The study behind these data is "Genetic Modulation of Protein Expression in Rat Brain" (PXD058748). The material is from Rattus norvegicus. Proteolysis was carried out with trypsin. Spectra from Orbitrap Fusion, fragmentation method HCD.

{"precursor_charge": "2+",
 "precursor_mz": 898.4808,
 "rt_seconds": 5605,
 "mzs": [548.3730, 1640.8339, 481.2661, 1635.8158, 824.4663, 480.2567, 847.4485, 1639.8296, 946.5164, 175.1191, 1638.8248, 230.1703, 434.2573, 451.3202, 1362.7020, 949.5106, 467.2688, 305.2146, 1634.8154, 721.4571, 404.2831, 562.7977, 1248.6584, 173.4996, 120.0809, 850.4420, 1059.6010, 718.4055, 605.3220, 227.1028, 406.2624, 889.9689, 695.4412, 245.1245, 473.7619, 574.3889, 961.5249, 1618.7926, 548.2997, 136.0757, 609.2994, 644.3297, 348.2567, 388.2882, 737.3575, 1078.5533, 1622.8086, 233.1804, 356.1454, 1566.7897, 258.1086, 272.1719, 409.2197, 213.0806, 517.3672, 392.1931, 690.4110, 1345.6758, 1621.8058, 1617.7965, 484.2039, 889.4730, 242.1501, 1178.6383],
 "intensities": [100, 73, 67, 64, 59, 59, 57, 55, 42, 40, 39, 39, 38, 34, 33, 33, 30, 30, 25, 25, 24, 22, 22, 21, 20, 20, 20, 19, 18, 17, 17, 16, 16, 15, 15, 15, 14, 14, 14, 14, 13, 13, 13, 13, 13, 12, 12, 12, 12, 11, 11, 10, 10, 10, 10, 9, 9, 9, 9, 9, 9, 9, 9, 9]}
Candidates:
- [TMTpro]-ENGLEVLQEAFSR [99%]
Modified residues: a TMTpro tag on the N-terminus
Elemental formula: C72[13C]7H127N19[15N]2O26
Calculated mass: 1794.9437 Da
Protein's organism: Rattus norvegicus
Peak annotations:
- immonium F, 120.0809
- y1, 175.1191
- y2-NH3, 245.1245
- intact tag, 305.2146
- y3-NH3, 392.1931
- a1, 406.2624
- y3, 409.2197
- b1, 434.2573
- y4, 480.2567
- b2, 548.2997
- b3, 605.3220
- y5, 609.2994
- a4, 690.4110
- b4, 718.4055
- y6, 737.3575
- b5, 847.4485
- y7, 850.4420
- prec-H2O^2, 889.4730
- prec-NH3^2, 889.9689
- b6, 946.5164
- y8, 949.5106
- b7, 1059.6010
- y9, 1078.5533
- y11, 1248.6584
- y12-NH3, 1345.6758
- y12, 1362.7020